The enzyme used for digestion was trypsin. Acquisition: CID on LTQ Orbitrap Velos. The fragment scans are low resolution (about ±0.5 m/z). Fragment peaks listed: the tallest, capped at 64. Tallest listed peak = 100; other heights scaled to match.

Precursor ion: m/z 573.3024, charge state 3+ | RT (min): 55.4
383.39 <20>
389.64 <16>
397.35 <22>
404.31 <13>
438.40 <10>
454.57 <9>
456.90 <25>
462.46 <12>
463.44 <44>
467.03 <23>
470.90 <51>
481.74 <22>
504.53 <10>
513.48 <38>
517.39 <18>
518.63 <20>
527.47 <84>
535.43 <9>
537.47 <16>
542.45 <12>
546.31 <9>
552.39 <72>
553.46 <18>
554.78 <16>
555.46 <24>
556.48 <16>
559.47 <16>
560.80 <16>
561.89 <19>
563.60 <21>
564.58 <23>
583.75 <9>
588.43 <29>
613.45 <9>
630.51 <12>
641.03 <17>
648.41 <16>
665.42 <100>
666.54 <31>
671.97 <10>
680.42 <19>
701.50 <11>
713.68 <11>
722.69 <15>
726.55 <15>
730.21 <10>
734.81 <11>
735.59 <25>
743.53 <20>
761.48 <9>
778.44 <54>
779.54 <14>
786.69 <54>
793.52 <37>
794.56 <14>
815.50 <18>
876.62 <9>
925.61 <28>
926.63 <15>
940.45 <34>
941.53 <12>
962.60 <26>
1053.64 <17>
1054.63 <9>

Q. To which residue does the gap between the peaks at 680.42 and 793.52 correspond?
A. The distance between the peaks is 113.10, which fits the residue mass of leucine or isoleucine (L/I), 113.08.

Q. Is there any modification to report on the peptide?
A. No modifications to list.

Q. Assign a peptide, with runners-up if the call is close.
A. LDHAQDIFLLNYQK [99%]

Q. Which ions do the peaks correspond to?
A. 438.40 -> y3, 552.39 -> y4, 665.42 -> y5, 778.44 -> y6, 925.61 -> y7, 463.44 -> y7 2+, 680.42 -> b6, 793.52 -> b7, 397.35 -> b7 2+, 940.45 -> b8, 470.90 -> b8 2+, 1053.64 -> b9, 527.47 -> b9 2+, 641.03 -> b11 2+, 722.69 -> b12 2+, 786.69 -> b13 2+, 648.41 -> y5-NH3, 553.46 -> y4 isotope, 666.54 -> y5 isotope, 779.54 -> y6 isotope, 794.56 -> b7 isotope, 926.63 -> y7 isotope, 941.53 -> b8 isotope, 1054.63 -> b9 isotope

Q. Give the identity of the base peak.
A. The identity of the m/z 665.42 peak is y5: the last 5 residues (LNYQK), charge 1+.